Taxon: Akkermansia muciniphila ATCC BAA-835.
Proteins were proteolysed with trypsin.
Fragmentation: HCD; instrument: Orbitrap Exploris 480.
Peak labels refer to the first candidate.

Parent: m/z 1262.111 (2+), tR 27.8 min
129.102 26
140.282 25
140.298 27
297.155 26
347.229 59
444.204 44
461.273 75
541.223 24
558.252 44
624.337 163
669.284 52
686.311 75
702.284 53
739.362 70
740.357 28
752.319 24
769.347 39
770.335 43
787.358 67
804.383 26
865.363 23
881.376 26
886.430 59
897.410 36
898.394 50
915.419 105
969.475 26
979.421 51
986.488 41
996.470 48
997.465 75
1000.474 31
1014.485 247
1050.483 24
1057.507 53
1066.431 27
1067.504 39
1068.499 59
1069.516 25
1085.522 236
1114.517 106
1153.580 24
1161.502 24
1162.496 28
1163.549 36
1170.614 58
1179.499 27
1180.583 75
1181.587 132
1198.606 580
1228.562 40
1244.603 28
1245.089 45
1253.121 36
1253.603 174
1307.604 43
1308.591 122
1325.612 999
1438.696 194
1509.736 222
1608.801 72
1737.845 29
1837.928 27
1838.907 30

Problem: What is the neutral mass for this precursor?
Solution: A neutral mass of 2522.207 Da follows from (m/z − 1.00728) × 2.

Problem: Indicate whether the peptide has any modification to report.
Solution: No.

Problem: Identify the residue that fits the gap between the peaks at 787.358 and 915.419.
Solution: Peak-to-peak difference 128.061; matches glutamine (Q), residue mass 128.059.

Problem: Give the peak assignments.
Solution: y3 = 347.229; y4 = 461.273; y5 = 624.337; y6 = 739.362; y7 = 886.430; y8 = 1000.474; y10 = 1114.517; y11 = 1228.562; y12 = 1325.612; y13 = 1438.696; y14 = 1509.736; y15 = 1608.801; b5 = 558.252; b6 = 686.311; b7 = 787.358; b8 = 915.419; b9 = 1014.485; b10 = 1085.522; b11 = 1198.606; y1-H2O = 129.102; y12-H2O = 1307.604; y12-NH3 = 1308.591; b3-H2O = 297.155; b5-NH3 = 541.223; b6-NH3 = 669.284; b7-H2O = 769.347; b7-NH3 = 770.335; b8-H2O = 897.410; b8-NH3 = 898.394; b9-H2O = 996.470; b9-NH3 = 997.465; b10-H2O = 1067.504; b10-NH3 = 1068.499; b11-NH3 = 1181.587; a9 = 986.488; a11 = 1170.614; parent-NH3++ = 1253.603

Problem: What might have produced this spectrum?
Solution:
1. GKEENQTQVALPNGGNFDYNSIK (confidence 0.99)

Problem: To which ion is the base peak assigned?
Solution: The identity of the m/z 1325.612 peak is y12: the last 12 residues (PNGGNFDYNSIK), charge 1+.

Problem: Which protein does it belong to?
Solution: Organic solvent tolerance-like N-terminal domain-containing protein (Amuc_0678, B2UPY0), residues 200 to 222.